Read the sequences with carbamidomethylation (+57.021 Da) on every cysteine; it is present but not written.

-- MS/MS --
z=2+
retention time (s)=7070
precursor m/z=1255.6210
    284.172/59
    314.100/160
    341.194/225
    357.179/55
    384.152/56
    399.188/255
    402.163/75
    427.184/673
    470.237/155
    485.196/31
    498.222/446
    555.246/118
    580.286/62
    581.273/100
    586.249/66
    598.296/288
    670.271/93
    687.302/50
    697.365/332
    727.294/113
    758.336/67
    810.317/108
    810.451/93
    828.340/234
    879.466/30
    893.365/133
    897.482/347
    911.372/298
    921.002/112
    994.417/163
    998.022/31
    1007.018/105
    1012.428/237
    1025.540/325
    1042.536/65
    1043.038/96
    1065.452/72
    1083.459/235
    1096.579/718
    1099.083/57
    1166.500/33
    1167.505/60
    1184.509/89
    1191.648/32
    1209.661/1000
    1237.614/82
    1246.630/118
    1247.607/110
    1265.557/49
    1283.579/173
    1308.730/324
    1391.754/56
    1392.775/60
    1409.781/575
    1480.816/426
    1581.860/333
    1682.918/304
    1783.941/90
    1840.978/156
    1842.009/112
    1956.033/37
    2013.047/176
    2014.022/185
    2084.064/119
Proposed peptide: TN(-nh3)DIAGDGTTTATVLAQSIVQEGHK (fair, 70%); else anything else (speculative, 30%)
Precursor neutral mass: 2509.227 Da
Labelled peaks: 284.172 y2 +HK; 341.194 y3 +G; 470.237 y4 +E; 598.296 y5 +Q; 697.365 y6 +V; 810.451 y7 +I; 897.482 y8 +S; 1025.540 y9 +Q; 1096.579 y10 +A; 1209.661 y11 +L; 1308.730 y12 +V; 1409.781 y13 +T; 1480.816 y14 +A; 1581.860 y15 +T; 1682.918 y16 +T; 1840.978 y18 +GT; 921.002 y18^2; 2013.047 y20 +GD; 1007.018 y20^2; 2084.064 y21 +A; 1042.536 y21^2; 1099.083 y22^2 +I; 314.100 b3 +TN(-nh3)D; 427.184 b4 +I; 498.222 b5 +A; 555.246 b6 +G; 670.271 b7 +D; 727.294 b8 +G; 828.340 b9 +T; 580.286 y5-H2O; 581.273 y5-NH3; 879.466 y8-H2O; 1191.648 y11-H2O; 998.022 y20-H2O^2; 911.372 b10-H2O; 1012.428 b11-H2O; 1083.459 b12-H2O; 1184.509 b13-H2O; 1283.579 b14-H2O; 399.188 a4; 1246.630 prec-H2O^2; 357.179 VQE internal; 1043.038 y21^2 isotope

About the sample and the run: Digestion enzyme: trypsin. Source instrument: Q Exactive.